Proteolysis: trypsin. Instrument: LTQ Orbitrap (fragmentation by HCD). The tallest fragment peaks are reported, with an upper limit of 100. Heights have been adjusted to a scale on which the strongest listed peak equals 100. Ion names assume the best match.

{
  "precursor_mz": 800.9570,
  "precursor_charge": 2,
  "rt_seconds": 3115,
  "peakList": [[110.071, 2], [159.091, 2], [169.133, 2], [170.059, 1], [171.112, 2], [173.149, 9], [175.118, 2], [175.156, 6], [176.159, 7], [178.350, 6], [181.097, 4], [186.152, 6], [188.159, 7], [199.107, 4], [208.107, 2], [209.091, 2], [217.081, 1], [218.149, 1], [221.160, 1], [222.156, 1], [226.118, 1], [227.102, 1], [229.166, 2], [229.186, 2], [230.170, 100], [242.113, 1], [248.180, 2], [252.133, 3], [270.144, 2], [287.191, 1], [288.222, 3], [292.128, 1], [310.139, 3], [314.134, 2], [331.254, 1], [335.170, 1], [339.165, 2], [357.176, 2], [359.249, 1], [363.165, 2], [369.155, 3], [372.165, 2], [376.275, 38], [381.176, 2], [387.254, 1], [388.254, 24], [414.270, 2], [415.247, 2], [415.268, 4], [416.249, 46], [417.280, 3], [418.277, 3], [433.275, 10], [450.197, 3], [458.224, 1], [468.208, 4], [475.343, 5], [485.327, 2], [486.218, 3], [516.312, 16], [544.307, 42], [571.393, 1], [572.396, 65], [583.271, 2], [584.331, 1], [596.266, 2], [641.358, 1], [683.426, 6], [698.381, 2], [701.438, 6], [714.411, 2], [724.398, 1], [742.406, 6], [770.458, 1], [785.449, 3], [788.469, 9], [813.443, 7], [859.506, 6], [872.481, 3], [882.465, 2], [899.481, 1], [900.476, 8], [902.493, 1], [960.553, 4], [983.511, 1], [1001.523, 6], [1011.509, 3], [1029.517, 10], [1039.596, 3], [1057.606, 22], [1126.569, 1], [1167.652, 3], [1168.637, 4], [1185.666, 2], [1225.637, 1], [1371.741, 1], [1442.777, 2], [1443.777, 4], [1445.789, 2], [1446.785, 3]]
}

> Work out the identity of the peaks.
y1 +K[+229.1629] (376.275), y2 +V (475.343), y3 +P (572.396), y4 +E (701.438), y5 +S (788.469), y6 +A (859.506), y7 +T (960.553), y8 +P (1057.606), y9 +Q (1185.666), b1 +[+229.1629]-W (416.249), b2 +Q (544.307), b3 +P (641.358), b4 +T (742.406), b5 +A (813.443), b6 +S (900.476), b7 +E (1029.517), b8 +P (1126.569), b9 +V (1225.637), y1-NH3 (359.249), y4-H2O (683.426), y5-H2O (770.458), y8-H2O (1039.596), y9-H2O (1167.652), y9-NH3 (1168.637), y9-H2O^2 (584.331), b4-H2O (724.398), b6-H2O (882.465), b7-H2O (1011.509), a1 (388.254), a2 (516.312), a4 (714.411), a5 (785.449), a6 (872.481), a7 (1001.523), int(PT-CO) (171.112), int(PT-H2O) (181.097), int(PT) (199.107), int(EP-H2O) (209.091), int(SE) (217.081), int(QP) (226.118), int(EP) (227.102), int(PTA-H2O) (252.133), int(PTA) (270.144), int(SEP) (314.134), int(PTAS) (357.176), int(PTASE) (486.218), int(PTASEP) (583.271), immonium W (159.091), tag ion (230.170)

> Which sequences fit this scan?
#1 [+229.1629]-WQPTASEPVK[+229.1629] (confidence 99%)

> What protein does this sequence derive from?
Cytokine-like nuclear factor N-PAC (GLYR1, Q49A26, Homo sapiens), residues 202 to 211.

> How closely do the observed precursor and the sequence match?
m/z calculated: 800.9586. Resulting error: -2.0 ppm.